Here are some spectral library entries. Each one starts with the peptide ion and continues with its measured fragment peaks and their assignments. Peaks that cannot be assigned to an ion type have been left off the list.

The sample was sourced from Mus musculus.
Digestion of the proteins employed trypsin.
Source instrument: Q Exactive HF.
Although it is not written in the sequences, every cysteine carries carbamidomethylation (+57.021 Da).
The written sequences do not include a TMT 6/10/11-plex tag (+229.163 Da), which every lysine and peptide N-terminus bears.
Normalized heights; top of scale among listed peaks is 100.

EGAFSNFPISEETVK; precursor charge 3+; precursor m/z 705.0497
102.056 <8> "imm E"
120.081 <100> "imm F"
183.150 <35> "int PI-CO"
189.087 <8> "int SE-CO"
199.071 <4> "int SE-H2O"
201.124 <5> "int IS"
202.083 <3> "int SN"
211.145 <10> "int PI"
217.083 <8> "int SE"
230.171 <89> "cleaved tag"
280.167 <7> "int PIS-H2O"
298.176 <8> "int PIS"
331.218 <3> "a1"
359.214 <9> "b1"
376.276 <91> "y1"
416.236 <7> "b2"
459.277 <9> "a3"
475.345 <26> "y2"
487.273 <31> "b3"
576.394 <29> "y3"
634.341 <27> "b4"
687.427 <17> "y4-H2O"
693.378 <4> "a5"
703.362 <11> "b5-H2O"
721.374 <19> "b5"
807.423 <11> "a6"
817.403 <7> "b6-H2O"
834.478 <5> "y5"
835.417 <66> "b6"
903.498 <5> "y6-H2O"
921.511 <22> "y6"
954.489 <23> "a7"
982.486 <23> "b7"
1131.648 <5> "y8"
Posterior probability: 99%

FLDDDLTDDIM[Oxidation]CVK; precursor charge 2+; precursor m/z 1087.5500
120.081 <9> "imm F"
230.171 <100> "cleaved tag"
349.244 <15> "a1"
376.276 <39> "y1"
377.239 <25> "b1"
475.344 <13> "y2"
490.323 <7> "b2"
605.350 <22> "b3"
635.375 <7> "y3"
718.414 <12> "y4-CH4SO"
720.378 <16> "b4"
831.497 <10> "y5-CH4SO"
835.405 <30> "b5"
946.528 <7> "y6-CH4SO"
948.486 <6> "b6"
1055.545 <9> "prec-CH4SO^2+"
1164.565 <5> "b8"
1279.589 <17> "b9"
Posterior probability: 99%

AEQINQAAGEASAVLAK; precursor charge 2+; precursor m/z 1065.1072
101.071 <2> "imm Q"
159.077 <2> "int AS"
187.072 <2> "int GE"
230.113 <2> "int ASA"
230.170 <100> "cleaved tag"
240.099 <2> "int EQ-H2O"
243.109 <6> "int NQ"
258.109 <9> "int EQ"
273.213 <19> "a1"
301.208 <27> "b1"
314.147 <2> "int NQA"
329.146 <4> "int AAGE"
329.180 <2> "int ASAV"
376.276 <63> "y1"
402.255 <15> "a2"
430.250 <58> "b2"
447.313 <46> "y2"
530.314 <25> "a3"
558.309 <92> "b3"
560.398 <45> "y3"
573.343 <6> "y10^2+"
643.399 <19> "a4"
653.384 <1> "b4-H2O"
659.467 <19> "y4"
671.394 <37> "b4"
730.504 <14> "y5"
757.442 <8> "a5"
785.438 <36> "b5"
817.537 <11> "y6"
885.498 <12> "a6"
888.572 <16> "y7"
896.473 <4> "b6-NH3"
913.496 <46> "b6"
956.538 <5> "a7"
967.505 <7> "b7-NH3"
984.534 <32> "b7"
1017.613 <2> "y8"
1038.542 <4> "b8-NH3"
1055.569 <16> "b8"
1074.638 <15> "y9"
1095.560 <1> "b9-NH3"
1112.593 <5> "b9"
1145.677 <12> "y10"
1213.639 <4> "a10"
1216.714 <9> "y11"
1224.610 <4> "b10-NH3"
1241.634 <13> "b10"
1295.640 <1> "b11-NH3"
1312.672 <2> "b11"
1327.743 <1> "y12-NH3"
1382.685 <4> "b12-NH3"
1399.700 <7> "b12"
1452.728 <2> "b13-H2O"
1458.812 <7> "y13"
1470.738 <4> "b13"
1569.803 <5> "b14"
1682.882 <2> "b15"
Posterior probability: 99%

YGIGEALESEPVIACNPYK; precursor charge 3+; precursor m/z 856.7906
102.056 <18> "imm E"
133.043 <8> "imm C(cam)"
136.076 <4> "imm Y"
157.134 <5> "int AL-CO"
169.134 <44> "int PV-CO"
185.129 <6> "int AL"
187.071 <5> "int GE"
197.129 <41> "int PV"
199.072 <12> "int ES-H2O"
212.103 <2> "int NP"
215.139 <2> "int LE-CO"
217.082 <5> "int ES"
227.103 <3> "int EP"
230.171 <54> "cleaved tag"
232.075 <6> "int AC"
243.135 <6> "int LE"
258.109 <2> "int GEA"
275.081 <9> "int CN"
310.213 <12> "int PVI"
314.136 <3> "int SEP"
314.171 <2> "int EAL"
318.701 <5> "y3^2+"
345.159 <2> "int IAC"
346.118 <3> "int ACN"
365.239 <5> "a1"
376.276 <58> "y1"
381.250 <4> "int PVIA"
393.234 <13> "b1"
450.255 <17> "b2"
535.346 <9> "a3"
539.341 <23> "y2"
563.340 <24> "b3"
618.383 <5> "y3-H2O"
620.361 <16> "b4"
636.393 <100> "y3"
721.410 <14> "a5"
733.410 <5> "y4-NH3"
749.405 <72> "b5"
792.448 <10> "a6"
802.430 <4> "b6-H2O"
820.442 <93> "b6"
893.444 <3> "y5-NH3"
905.531 <6> "a7"
910.468 <15> "y5"
915.519 <2> "b7-H2O"
933.527 <34> "b7"
981.504 <16> "y6"
1034.574 <4> "a8"
1062.570 <25> "b8"
1094.589 <6> "y7"
1121.607 <3> "a9"
1131.591 <11> "b9-H2O"
1149.602 <12> "b9"
1250.651 <8> "a10"
1260.636 <7> "b10-H2O"
1278.645 <23> "b10"
1290.708 <4> "y9"
1375.695 <2> "b11"
Posterior probability: 99%